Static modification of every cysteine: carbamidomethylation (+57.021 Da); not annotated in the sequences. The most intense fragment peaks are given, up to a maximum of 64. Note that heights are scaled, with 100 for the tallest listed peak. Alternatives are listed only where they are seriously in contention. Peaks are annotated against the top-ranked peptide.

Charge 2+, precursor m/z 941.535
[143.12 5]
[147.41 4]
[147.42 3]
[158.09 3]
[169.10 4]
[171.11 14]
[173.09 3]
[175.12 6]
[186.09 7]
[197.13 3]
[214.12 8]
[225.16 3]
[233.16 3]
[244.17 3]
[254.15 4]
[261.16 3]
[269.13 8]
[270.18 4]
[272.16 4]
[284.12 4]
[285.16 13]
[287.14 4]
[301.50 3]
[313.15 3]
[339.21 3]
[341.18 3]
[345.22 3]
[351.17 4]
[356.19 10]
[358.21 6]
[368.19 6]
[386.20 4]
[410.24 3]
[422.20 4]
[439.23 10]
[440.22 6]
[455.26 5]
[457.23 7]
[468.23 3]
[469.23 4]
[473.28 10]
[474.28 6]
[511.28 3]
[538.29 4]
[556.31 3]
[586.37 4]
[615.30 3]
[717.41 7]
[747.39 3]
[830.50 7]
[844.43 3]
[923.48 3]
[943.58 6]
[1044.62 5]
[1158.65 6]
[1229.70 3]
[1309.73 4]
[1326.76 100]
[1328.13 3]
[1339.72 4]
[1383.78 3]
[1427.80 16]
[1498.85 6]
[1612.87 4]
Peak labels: a2 143.12, y1-NH3 158.09, int PA 169.10, b2 171.11, int AT 173.09, y1 175.12, int NA 186.09, int VN 214.12, int NAT-H2O 269.13, b3 270.18, int AVN 285.16, int NAT 287.14, int ATPA 341.18, y3 345.22, int AVNA 356.19, int VNAT 386.20, b5 455.26, y4 473.28, b6-H2O 538.29, b6 556.31, y5 586.37, y6 717.41, y7 830.50, y8 943.58, y9 1044.62, y11 1229.70, y12-NH3 1309.73, y12 1326.76, y13 1427.80, y14 1498.85, y15 1612.87
Call: VAVNATPANTLLMLQAVR, probability 99%
Molecular formula: C82H144N24O24S | Calculated mass: 1881.0506 Da | Protein match: Deoxyribose-phosphate aldolase (deoC, A0ABY6IHY5) | Taxon: Streptomyces peucetius | Stretches of unproven order: V1-A2, A8-N9, A16-V17

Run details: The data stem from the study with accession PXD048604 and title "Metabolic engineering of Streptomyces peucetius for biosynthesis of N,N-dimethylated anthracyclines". The analysed material came from Streptomyces peucetius subsp. caesius. The protein sample was treated with trypsin for digestion. Fragmentation: HCD; instrument: Q Exactive HF.